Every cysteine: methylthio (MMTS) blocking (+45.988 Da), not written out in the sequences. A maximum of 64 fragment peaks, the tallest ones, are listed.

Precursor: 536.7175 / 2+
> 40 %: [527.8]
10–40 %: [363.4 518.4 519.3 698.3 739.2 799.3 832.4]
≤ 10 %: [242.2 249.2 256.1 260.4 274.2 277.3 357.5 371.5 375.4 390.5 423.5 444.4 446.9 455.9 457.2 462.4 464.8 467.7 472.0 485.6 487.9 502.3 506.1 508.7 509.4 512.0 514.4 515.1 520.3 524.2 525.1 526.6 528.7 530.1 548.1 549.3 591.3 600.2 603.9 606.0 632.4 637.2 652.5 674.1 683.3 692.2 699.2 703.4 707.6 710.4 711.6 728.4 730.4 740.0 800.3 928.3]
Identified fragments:
256.1	b3-18
363.4	y3
462.4	y4
464.8	y8^2+
506.1	b5-18
524.2	b5
525.1	b5 iso1
527.8	precursor-18^2+
549.3	y5
692.2	b7-18
698.3	y6
699.2	y6 iso1
710.4	b7
711.6	b7 iso1
799.3	y7
800.3	y7 iso1
928.3	y8
Possible sequences:
1. GSETCSVSEK: 99%
Chemical formula: C40H69N11O19S2
Theoretical neutral mass: 1071.4213 Da
Error: -0.8 ppm
Share of listed intensity explained: 53%
Backbone bonds with an ion: 6 of 9
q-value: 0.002
Species: Bemisia tabaci
Measured neutral mass: 1071.420 Da
Specificity: one end was not made by the enzyme

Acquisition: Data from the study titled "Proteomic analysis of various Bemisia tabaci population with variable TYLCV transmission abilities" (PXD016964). The analysed material came from Bemisia tabaci. Recorded for this sample: material: whole adult insects; medium: cotton seedlings. The digesting enzyme was trypsin. The experiment used LTQ Orbitrap Velos as its mass spectrometer. Low-resolution MS/MS; allow 0.5 m/z on fragment masses.